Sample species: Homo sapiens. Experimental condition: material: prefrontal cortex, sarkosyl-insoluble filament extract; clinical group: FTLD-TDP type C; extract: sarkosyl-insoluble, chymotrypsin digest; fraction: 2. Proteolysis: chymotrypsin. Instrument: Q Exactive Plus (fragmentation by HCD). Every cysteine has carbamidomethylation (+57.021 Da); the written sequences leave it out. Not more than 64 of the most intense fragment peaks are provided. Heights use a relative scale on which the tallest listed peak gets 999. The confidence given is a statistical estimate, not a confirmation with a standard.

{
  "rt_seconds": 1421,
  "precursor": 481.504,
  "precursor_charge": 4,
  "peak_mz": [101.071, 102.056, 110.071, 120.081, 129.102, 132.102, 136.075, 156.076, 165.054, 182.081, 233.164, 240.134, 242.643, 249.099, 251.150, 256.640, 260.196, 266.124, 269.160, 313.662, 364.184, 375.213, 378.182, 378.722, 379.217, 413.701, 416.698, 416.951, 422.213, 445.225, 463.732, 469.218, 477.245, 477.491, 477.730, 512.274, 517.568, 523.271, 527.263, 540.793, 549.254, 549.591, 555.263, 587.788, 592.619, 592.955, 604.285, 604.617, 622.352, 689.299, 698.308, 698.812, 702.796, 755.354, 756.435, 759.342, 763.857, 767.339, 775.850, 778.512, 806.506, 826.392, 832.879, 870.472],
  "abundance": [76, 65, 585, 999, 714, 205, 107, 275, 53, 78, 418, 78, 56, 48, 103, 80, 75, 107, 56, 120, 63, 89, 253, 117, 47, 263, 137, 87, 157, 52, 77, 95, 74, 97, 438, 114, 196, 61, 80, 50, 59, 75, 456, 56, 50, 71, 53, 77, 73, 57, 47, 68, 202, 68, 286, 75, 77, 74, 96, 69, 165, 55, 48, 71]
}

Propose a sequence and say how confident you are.
  RAFHNEAQVNPERKNL, probability 0.99

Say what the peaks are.
101.071  imm(Q)
102.056  imm(E)
110.071  imm(H)
120.081  imm(F)
132.102  y1
256.640  b4^2+
313.662  b5^2+
375.213  b3
378.182  b6^2+
378.722  y6^2+
413.701  b7^2+
422.213  b11^3+
469.218  b8-17^2+
477.245  precursor-17^4+
477.491  precursor-17^4+ isotope
477.730  b8^2+
512.274  b4
527.263  b9^2+
540.793  y9-17^2+
755.354  b6
756.435  y6
826.392  b7
870.472  y7

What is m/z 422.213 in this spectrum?
m/z 422.213, ion b11^3+, the first 11 residues (RAFHNEAQVNP), charge 3+.

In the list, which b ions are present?
b3, b4, b5, b6, b7, b8, b9 and b11.

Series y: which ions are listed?
y1, y6 and y7.